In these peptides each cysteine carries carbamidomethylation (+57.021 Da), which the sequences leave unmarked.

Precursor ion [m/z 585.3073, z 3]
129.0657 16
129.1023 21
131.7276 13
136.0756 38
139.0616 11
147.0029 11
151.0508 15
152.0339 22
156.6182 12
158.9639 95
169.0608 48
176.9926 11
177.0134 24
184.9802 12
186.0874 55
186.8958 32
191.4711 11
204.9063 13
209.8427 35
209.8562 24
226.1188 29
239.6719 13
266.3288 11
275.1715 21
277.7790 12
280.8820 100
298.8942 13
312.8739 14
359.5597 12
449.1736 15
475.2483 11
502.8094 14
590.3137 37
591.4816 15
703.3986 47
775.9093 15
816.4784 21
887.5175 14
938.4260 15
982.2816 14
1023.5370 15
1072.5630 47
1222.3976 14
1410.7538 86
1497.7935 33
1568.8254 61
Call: unidentified
Observed mass: 1752.900 Da

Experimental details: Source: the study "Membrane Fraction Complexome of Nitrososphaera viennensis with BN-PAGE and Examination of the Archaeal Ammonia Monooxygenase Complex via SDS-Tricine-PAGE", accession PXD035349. The sample originates from Nitrososphaera viennensis EN76. Sample details: strain: EN76; material: membrane fraction; medium: freshwater medium with ammonium chloride and pyruvate; setting: continuous bioreactor culture; extract: n-dodecyl-beta-D-maltoside solubilised membrane proteins, gel bands. Enzyme: trypsin. Measured on Q Exactive HF. Fragment m/z values are singly charged equivalents where a charge could be assigned, and as recorded otherwise.